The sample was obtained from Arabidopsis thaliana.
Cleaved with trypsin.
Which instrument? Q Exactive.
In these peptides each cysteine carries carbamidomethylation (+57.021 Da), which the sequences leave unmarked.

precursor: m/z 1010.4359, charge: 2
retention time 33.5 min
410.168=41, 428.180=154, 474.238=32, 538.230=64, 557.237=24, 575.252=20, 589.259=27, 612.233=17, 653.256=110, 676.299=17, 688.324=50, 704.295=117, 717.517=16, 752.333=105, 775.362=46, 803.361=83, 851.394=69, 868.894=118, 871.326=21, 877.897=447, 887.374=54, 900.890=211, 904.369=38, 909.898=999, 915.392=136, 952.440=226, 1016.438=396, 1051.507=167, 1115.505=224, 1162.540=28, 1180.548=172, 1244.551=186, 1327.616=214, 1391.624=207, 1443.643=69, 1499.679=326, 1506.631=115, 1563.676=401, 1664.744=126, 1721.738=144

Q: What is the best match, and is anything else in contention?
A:
* SNPGTGDFEVTYVDDTM[Oxidation]R - firm, 99%

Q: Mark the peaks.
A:
- 428.180: int(PGTGD)
- 538.230: y4
- 575.252: int(PGTGDF)
- 589.259: y5-CH4SO
- 612.233: b7-NH3
- 653.256: y5
- 688.324: y6-CH4SO
- 752.333: y6
- 851.394: y7-CH4SO
- 877.897: y16-CH4SO^2+
- 900.890: y16-H2O^2+
- 909.898: y16^2+
- 915.392: y7
- 952.440: y8-CH4SO
- 1016.438: y8
- 1051.507: y9-CH4SO
- 1115.505: y9
- 1180.548: y10-CH4SO
- 1244.551: y10
- 1327.616: y11-CH4SO
- 1391.624: y11
- 1499.679: y13-CH4SO
- 1506.631: y12
- 1563.676: y13
- 1721.738: y15

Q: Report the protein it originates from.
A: Plastid-lipid-associated protein 6, chloroplastic (PAP6, Q9LW57), residues 252 to 269; number of other genes with the same peptide: 1.